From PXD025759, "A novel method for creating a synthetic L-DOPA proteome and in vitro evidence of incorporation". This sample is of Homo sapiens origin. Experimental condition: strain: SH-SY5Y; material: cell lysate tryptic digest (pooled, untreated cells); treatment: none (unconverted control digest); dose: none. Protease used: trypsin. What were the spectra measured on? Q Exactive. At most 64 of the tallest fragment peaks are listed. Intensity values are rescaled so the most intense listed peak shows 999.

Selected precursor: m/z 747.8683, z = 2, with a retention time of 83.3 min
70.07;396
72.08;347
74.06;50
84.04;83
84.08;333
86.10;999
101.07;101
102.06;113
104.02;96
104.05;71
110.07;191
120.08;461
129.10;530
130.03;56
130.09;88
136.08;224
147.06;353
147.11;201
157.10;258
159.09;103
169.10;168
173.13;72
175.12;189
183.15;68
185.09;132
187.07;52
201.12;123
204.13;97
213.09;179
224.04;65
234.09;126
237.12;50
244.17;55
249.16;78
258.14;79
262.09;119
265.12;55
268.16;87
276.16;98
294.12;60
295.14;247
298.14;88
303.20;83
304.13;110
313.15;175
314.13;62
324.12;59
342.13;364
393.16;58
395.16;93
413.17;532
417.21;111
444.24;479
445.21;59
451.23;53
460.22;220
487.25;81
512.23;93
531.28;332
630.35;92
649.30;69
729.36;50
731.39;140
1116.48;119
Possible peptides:
1. [Carbamyl]-LSC[Propionamide]FAQTVSPAEK [low]
Measured neutral mass: 1493.722 Da
Ions assigned:
70.07;396 [immonium P]
72.08;347 [immonium V]
74.06;50 [immonium T]
84.04;83 [immonium E-H2O]
84.08;333 [immonium K-NH3]
86.10;999 [immonium L/I]
101.07;101 [immonium Q]
102.06;113 [immonium E]
104.02;96 [none]
104.05;71 [none]
110.07;191 [none]
120.08;461 [immonium F]
129.10;530 [a1]
130.03;56 [none]
130.09;88 [y1-NH3]
136.08;224 [none]
147.06;353 [none]
147.11;201 [y1]
157.10;258 [b1]
159.09;103 [none]
169.10;168 [int. PA]
173.13;72 [int. TV-CO]
175.12;189 [none]
183.15;68 [none]
185.09;132 [int. SP]
187.07;52 [none]
201.12;123 [int. TV]
204.13;97 [none]
213.09;179 [none]
224.04;65 [none]
234.09;126 [int. SC[Propionamide]-CO]
237.12;50 [none]
244.17;55 [none]
249.16;78 [none]
258.14;79 [y2-H2O]
262.09;119 [int. SC[Propionamide]]
265.12;55 [none]
268.16;87 [none]
276.16;98 [y2]
294.12;60 [none]
295.14;247 [none]
298.14;88 [int. PAE]
303.20;83 [none]
304.13;110 [none]
313.15;175 [none]
314.13;62 [none]
324.12;59 [none]
342.13;364 [none]
393.16;58 [int. C[Propionamide]FA]
395.16;93 [none]
413.17;532 [none]
417.21;111 [none]
444.24;479 [y4]
445.21;59 [none]
451.23;53 [none]
460.22;220 [none]
487.25;81 [none]
512.23;93 [none]
531.28;332 [y5]
630.35;92 [y6]
649.30;69 [none]
729.36;50 [none]
731.39;140 [y7]
1116.48;119 [none]